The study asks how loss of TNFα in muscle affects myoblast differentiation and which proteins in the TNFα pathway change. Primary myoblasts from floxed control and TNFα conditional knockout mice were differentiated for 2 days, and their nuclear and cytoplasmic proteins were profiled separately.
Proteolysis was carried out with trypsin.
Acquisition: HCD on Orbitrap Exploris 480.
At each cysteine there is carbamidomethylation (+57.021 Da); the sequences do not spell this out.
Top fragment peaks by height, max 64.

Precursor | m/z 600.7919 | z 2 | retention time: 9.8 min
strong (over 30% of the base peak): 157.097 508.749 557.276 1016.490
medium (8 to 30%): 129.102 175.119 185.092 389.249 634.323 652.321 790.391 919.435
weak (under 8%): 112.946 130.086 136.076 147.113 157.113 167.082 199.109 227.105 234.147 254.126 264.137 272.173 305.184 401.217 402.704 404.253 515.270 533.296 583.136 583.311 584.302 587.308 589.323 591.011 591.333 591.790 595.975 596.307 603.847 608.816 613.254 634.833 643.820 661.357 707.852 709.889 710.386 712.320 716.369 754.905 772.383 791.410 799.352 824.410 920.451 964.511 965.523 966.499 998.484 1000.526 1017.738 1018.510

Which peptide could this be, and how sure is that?
SPPEEQEVSAK (prob. 0.99)

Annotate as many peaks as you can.
1016.490 y9+, 157.097 a2+, 557.276 y10++, 508.749 y9++, 185.092 b2+, 919.435 y8+, 129.102 y1-H2O+, 790.391 y7+, 147.113 y1+, 305.184 y3+, 661.357 y6+, 712.320 int. PEEQEV, 404.253 y4+, 591.790 precursor-H2O++, 130.086 y1-NH3+, 533.296 y5+, 199.109 int. PE-CO, 998.484 y9-H2O+, 227.105 int. PE, 264.137 b3-H2O+, 167.082 b2-H2O+, 772.383 y7-H2O+

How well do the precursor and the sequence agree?
By calculation the m/z is 600.7908, which means an error of +1.9 ppm.

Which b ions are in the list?
b2.